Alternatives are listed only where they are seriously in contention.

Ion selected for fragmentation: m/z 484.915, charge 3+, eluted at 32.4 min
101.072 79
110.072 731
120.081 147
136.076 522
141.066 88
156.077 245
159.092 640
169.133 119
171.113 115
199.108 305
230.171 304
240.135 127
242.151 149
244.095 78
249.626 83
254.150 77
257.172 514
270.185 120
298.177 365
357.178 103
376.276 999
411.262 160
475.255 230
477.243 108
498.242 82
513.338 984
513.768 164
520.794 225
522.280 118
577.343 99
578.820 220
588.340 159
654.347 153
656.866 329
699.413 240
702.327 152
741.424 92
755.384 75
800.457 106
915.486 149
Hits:
1) [TMT6plex]-MNLYGFHEGR - very likely
Modified residues: a TMT 6/10/11-plex tag on the N-terminus
Formula: C62[13C]4H98N17[15N]O17S
Theoretical neutral mass: 1451.7183 Da
Share of listed intensity explained: 25%
Bonds covered: 4 of 9
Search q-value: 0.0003
Precursor neutral mass: 1451.723 Da
Residues whose order the peaks leave open: M1-N2, G5-F6, H7-R10
Marked peaks: 110.072 [imm(H)]; 136.076 [imm(Y)]; 230.171 [cleaved tag]; 475.255 [b2]; 588.340 [b3]; 702.327 [y6]; 120.081 [imm(F)]; 249.626 [y4²⁺]; 498.242 [y4]

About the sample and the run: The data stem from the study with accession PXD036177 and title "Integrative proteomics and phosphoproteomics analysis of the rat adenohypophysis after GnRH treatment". The sample was taken from Rattus norvegicus. Sample conditions: material: adenohypophysis; multiplexed conditions: negative control and GnRH (gonadorelin) treated. Proteolytic enzyme: trypsin. MS instrument: Q Exactive HF | fragmentation: HCD.